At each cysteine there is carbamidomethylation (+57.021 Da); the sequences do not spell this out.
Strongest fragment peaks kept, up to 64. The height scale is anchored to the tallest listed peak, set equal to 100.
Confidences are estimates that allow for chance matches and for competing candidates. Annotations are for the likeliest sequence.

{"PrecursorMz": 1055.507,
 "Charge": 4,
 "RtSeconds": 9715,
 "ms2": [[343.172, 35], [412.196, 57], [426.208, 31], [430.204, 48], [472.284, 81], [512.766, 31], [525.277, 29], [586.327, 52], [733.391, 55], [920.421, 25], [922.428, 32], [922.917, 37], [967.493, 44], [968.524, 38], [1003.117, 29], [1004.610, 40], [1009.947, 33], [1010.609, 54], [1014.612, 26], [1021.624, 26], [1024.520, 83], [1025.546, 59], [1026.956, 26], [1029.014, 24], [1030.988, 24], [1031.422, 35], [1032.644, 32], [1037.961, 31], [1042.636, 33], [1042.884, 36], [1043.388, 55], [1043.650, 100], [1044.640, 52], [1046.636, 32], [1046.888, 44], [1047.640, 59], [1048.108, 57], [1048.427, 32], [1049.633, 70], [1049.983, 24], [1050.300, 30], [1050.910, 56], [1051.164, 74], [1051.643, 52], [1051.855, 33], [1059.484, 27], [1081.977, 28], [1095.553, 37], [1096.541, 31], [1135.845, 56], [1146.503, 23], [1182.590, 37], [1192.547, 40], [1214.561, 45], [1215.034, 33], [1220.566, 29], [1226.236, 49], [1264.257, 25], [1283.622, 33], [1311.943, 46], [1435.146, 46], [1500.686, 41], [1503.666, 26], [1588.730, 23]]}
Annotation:
* 472.284 = y4
* 586.327 = y5
* 733.391 = y6
* 967.493 = y8
* 1024.520 = y9
* 512.766 = y9^2
* 1095.553 = y10
* 1182.590 = y11
* 1500.686 = y14
* 922.428 = y17^2
* 1081.977 = y20^2
* 1135.845 = y31^3
* 1192.547 = y33^3
* 1226.236 = y34^3
* 1311.943 = y37^3
* 343.172 = b3
* 430.204 = b4
* 1029.014 = b19^2
* 412.196 = b4-H2O
* 525.277 = b5-H2O
Candidate sequences:
* VWGSITGLTEGLHGFHVHQFGDNTQGCTSAGPHFNPLSR	0.90
Mods: only the fixed ones | Matched intensity: 35% | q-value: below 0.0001 | Measured neutral mass: 4217.999 Da | Order taken from the database: V1-W2, G7-L8, T9-Q19, F20-D22, N23-Q25, G26-T28, P32-H33, P36-R39

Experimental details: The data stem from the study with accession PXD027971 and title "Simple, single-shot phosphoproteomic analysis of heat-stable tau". The study covers Macaca mulatta and Rattus norvegicus. Experimental condition: material: dorsolateral prefrontal cortex; time: 15.5 years of age; age group: young; extract: heat-stable fraction, total lysate (unenriched). The protein sample was treated with trypsin for digestion. Instrument: Q Exactive.